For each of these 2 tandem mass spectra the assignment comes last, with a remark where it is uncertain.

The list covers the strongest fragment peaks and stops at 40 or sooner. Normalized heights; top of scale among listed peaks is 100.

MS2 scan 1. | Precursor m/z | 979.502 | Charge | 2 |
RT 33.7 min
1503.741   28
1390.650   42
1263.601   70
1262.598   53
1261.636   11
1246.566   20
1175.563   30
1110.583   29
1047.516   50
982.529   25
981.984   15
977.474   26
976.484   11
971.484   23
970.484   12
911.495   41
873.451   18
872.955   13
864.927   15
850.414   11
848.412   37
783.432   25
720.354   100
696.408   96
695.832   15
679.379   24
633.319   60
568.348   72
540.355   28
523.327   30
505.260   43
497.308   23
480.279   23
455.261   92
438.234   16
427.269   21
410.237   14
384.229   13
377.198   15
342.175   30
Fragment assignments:
  377.198 y3 +Q(deam)TK
  505.260 y4 +Q
  633.319 y6 +GA
  720.354 y7 +S
  848.412 y8 +Q
  976.484 y9 +Q
  1047.516 y10 +A
  1175.563 y11 +Q
  1262.598 y12 +S
  1390.650 y13 +Q
  695.832 y13²⁺
  1503.741 y14 +L
  872.955 y16²⁺ +QL
  342.175 b4
  455.261 b5 +L
  568.348 b6 +L
  696.408 b7 +Q
  783.432 b8 +S
  911.495 b9 +Q
  982.529 b10 +A
  1110.583 b11 +Q
  438.234 b5-NH3
  679.379 b7-NH3
  427.269 a5
  970.484 precursor-H2O²⁺
  873.451 y16²⁺ M+1
  1263.601 y12 M+1
Possible sequences:
  AAAQLLQSQAQQSGAQQ(deam)TK: 70%
  AAAQLLQSQAQQSGAQ(deam)QTK: 25%
Protein match: Septin-11 (SEPTIN11, Q9NVA2)
Position in protein: 400-418
Organism: Homo sapiens

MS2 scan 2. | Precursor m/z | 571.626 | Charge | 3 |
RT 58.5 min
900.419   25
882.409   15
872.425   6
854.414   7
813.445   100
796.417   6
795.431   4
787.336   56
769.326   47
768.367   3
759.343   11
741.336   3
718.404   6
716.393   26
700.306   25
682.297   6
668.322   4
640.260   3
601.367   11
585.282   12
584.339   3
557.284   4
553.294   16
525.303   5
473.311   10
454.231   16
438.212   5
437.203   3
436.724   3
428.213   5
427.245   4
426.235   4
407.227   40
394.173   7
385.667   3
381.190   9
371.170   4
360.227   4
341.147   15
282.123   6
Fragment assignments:
  360.227 y3 +VNK
  473.311 y4 +L
  601.367 y5 +Q
  716.393 y6 +D
  813.445 y7 +P
  407.227 y7²⁺
  282.123 b3 +SGH
  381.190 b4 +V
  438.212 b5 +G
  585.282 b6 +F
  700.306 b7 +D
  787.336 b8 +S
  394.173 b8²⁺
  900.419 b9 +L
  584.339 y5-NH3
  795.431 y7-H2O
  796.417 y7-NH3
  682.297 b7-H2O
  769.326 b8-H2O
  882.409 b9-H2O
  668.322 b13-H2O²⁺
  557.284 a6
  759.343 a8
  872.425 a9
  341.147 internal PDQ
  454.231 internal LPDQ
Possible sequences:
  SGHVGFDSLPDQLVNK: 99%
Modified residues: none
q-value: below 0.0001
Protein match: Septin-11 (SEPTIN11, Q9NVA2)
Position in protein: 19-34
Organism: Homo sapiens
Order taken from the database: S1-H3, V14-K16

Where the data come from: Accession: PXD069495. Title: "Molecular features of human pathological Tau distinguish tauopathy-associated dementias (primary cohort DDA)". The sample analysed here came from Homo sapiens. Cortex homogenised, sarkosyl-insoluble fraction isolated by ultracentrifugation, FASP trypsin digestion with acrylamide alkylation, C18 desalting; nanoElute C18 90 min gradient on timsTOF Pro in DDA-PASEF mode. Sample conditions: material: cerebral cortex; clinical group: Alzheimer disease; extract: sarkosyl-insoluble fraction. Enzyme used for proteolysis: trypsin. MS used: timsTOF Pro.